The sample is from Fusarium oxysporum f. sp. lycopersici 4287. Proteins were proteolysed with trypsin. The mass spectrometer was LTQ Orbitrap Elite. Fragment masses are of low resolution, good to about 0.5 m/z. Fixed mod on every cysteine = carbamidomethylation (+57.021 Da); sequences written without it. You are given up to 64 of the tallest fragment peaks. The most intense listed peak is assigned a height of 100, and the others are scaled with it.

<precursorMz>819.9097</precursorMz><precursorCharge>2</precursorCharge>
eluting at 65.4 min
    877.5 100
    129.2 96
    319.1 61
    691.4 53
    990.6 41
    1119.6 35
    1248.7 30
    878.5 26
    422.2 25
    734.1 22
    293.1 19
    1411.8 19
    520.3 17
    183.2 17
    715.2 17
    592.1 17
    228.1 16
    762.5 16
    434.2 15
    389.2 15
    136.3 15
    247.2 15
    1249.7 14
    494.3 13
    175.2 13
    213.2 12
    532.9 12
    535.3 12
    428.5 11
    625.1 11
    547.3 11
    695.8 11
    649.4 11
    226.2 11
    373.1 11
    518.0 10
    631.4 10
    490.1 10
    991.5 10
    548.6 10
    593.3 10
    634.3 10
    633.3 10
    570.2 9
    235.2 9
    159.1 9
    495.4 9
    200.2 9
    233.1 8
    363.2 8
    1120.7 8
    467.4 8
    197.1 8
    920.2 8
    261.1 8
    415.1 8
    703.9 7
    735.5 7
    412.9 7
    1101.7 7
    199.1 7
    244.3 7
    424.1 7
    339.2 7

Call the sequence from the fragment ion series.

With m/z 819.9097 and charge 2+, the precursor has a neutral mass of 1637.805 Da.

y series, read from the C-terminus, beginning at water plus a proton (19.018):
y1 175.2: +156.2 = R
y3 319.1: +143.9 = tentatively G + S, order unknown
y4 434.2: +115.1 = D
y5 547.3: +113.1 = L/I
y6 634.3: +87.0 = S
y7 691.4: +57.1 = G
y8 877.5: +186.1 = W
y9 990.6: +113.1 = L/I
y10 1119.6: +129.0 = E
y11 1248.7: +129.1 = E
y12 1411.8: +163.1 = Y
Going from the last y ion to the whole peptide (MH+): 227.0 = tentatively A + R, or K/Q + V, or L/I + N, order unknown

We read the b series from the N-terminus, starting from a proton (1.007):
b2 228.1: +227.1 = tentatively A + R, or K/Q + V, or L/I + N, order unknown
b4 520.3: +292.2 = tentatively E + Y, order unknown
b5 649.4: +129.1 = E
b6 762.5: +113.1 = L/I

These singly charged ions give only part of the sequence: [227.1 Da]YEELWGSLD[143.9 Da]R. L = Leu or Ile.

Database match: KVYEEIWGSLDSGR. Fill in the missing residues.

227.1: KV, 227.163 by calculation
143.9: SG, 144.053 by calculation
Its calculated mass is 1637.805 Da, and the precursor gives 1637.805.

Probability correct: 99%
Interpreted peaks:
* 136.3 = Imm-Y
* 159.1 = Imm-W
* 175.2 = y1
* 200.2 = a2
* 228.1 = b2
* 319.1 = y3
* 363.2 = a3
* 434.2 = y4
* 520.3 = b4
* 547.3 = y5
* 625.1 = y11++
* 631.4 = b5-H2O
* 634.3 = y6
* 649.4 = b5
* 691.4 = y7
* 762.5 = b6
* 877.5 = y8
* 878.5 = y8 iso1
* 990.6 = y9
* 991.5 = y9 iso1
* 1101.7 = y10-H2O
* 1119.6 = y10
* 1120.7 = y10 iso1
* 1248.7 = y11
* 1249.7 = y11 iso1
* 1411.8 = y12